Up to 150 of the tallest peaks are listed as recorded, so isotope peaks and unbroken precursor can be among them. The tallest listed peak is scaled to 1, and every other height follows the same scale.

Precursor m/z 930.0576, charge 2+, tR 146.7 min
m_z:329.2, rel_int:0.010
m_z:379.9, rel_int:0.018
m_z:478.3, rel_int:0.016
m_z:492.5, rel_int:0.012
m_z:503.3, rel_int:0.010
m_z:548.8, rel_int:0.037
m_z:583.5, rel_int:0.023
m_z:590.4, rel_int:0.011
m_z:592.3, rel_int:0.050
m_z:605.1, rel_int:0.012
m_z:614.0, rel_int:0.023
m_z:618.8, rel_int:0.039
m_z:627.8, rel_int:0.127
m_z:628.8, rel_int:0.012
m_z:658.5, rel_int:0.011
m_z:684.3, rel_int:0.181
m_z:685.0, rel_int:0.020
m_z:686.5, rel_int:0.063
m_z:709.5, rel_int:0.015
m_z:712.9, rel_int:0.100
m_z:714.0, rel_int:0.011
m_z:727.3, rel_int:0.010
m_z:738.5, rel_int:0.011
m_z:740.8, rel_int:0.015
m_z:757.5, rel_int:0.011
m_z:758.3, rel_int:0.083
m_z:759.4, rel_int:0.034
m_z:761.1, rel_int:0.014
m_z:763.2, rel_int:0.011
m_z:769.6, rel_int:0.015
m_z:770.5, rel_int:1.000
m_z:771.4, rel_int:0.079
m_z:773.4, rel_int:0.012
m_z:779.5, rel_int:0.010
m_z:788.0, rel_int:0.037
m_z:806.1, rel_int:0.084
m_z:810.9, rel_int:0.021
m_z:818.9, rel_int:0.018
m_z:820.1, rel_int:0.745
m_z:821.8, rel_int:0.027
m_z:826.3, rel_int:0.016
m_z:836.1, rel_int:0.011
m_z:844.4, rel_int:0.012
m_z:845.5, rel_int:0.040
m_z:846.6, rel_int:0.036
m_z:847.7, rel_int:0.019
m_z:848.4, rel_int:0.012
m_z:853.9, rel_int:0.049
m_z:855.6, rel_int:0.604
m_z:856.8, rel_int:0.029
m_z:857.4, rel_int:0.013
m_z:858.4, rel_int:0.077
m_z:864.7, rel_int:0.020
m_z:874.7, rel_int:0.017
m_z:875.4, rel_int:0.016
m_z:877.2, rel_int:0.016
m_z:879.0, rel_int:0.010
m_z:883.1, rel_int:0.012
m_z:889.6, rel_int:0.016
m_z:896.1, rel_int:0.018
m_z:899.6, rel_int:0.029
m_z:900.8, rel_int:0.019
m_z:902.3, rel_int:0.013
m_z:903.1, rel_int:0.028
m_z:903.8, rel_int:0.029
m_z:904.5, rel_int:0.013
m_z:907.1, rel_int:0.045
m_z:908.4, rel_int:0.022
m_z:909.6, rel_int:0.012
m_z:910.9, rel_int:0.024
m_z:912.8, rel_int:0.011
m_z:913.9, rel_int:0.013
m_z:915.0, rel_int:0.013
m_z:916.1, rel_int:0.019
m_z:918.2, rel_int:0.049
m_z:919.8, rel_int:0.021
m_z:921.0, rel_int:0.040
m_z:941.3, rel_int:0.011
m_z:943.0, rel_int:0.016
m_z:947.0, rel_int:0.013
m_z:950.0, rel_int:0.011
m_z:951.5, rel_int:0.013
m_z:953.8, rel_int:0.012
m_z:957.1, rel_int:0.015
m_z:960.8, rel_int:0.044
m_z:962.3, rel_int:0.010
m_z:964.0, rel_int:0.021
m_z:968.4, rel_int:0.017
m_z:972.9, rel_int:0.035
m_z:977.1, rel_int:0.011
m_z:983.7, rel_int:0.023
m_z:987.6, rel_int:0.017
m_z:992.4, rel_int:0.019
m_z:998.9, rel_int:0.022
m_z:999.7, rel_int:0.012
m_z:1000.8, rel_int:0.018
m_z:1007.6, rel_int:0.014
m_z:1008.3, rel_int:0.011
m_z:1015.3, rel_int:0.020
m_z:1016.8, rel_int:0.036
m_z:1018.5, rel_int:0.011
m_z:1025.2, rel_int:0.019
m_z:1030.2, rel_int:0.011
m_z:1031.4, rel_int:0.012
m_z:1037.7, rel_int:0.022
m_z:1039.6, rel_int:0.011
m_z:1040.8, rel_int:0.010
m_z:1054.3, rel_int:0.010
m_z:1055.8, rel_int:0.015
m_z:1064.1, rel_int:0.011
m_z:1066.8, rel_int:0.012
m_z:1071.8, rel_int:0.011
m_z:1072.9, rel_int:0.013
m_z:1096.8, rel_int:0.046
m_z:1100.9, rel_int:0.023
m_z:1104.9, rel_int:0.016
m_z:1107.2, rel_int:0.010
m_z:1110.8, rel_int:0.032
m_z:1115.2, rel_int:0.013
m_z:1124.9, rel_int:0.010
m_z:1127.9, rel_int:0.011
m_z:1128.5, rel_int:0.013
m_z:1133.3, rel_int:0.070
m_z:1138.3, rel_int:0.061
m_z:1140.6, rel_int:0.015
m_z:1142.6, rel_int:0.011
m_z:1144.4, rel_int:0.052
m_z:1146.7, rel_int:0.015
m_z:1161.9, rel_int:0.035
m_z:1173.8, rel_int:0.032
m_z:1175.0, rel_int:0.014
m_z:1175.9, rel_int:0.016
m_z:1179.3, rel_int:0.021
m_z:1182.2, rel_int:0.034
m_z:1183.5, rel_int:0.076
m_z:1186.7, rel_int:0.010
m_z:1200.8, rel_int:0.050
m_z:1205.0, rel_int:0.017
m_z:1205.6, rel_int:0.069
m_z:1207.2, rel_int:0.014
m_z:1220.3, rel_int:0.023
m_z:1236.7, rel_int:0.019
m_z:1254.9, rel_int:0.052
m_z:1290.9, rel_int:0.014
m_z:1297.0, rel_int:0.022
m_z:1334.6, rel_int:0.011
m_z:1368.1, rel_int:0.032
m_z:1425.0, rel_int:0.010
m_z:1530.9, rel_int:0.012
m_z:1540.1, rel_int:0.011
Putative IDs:
1. [TMT6plex]-VK[TMT6plex]PSILSALGDVAM (99%)
Modified residues: a TMT 6/10/11-plex tag on the N-terminus and a TMT 6/10/11-plex tag on K2
Mass error: +0.2 ppm
Matched intensity: 51%
Bond coverage: 9 of 13
Organism: Paratrimastix pyriformis
Observed mass: 1858.101 Da
Residues whose order the peaks leave open: V1-K2, P3-I5, S7-A8
Assigned peaks:
627.8 b8++
684.3 b9++
686.5 b2
712.9 b10++
770.5 b11++
820.1 b12++
855.6 b13++
858.4 y9-H2O
921.0 parent-H2O++
983.7 b5
1096.8 b6
1173.8 y12
1254.9 b8

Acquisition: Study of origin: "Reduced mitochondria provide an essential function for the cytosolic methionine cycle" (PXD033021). The sample was prepared from Paratrimastix pyriformis. Sample details: material: cells; tmt channels: differential centrifugation subcellular fractions (LOPIT). The proteins had been digested by trypsin. The spectra come from Orbitrap Fusion, and fragmentation was by CID. Expect fragment mass errors of up to 0.5 m/z.